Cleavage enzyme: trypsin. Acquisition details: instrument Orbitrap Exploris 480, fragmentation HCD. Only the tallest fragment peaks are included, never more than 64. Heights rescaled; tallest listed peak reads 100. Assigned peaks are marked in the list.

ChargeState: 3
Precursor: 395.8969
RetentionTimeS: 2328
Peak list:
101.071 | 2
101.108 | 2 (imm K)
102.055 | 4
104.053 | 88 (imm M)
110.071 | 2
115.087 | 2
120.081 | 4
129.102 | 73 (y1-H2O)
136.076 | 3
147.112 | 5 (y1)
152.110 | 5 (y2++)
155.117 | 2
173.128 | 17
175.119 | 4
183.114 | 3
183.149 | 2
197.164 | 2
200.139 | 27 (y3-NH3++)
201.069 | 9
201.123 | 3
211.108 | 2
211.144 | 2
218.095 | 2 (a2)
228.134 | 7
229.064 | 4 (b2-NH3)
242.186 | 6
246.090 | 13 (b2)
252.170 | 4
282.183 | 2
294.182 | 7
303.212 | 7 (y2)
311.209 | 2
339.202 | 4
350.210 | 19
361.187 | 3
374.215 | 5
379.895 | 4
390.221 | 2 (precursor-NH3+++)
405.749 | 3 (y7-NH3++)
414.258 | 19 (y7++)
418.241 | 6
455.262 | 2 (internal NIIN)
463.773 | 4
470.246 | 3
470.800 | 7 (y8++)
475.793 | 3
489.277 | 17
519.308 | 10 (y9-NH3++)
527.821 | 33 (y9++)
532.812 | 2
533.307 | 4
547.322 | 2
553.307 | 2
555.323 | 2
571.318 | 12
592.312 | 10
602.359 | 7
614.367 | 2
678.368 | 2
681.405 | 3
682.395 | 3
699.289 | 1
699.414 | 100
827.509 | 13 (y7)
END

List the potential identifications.
* MNIINSPIRK | 98%

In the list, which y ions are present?
y1, y2, y7, y8 and y9.

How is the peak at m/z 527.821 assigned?
At m/z 527.821: y9++, corresponding to the last 9 residues (NIINSPIRK), charge 2+.

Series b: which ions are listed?
b2.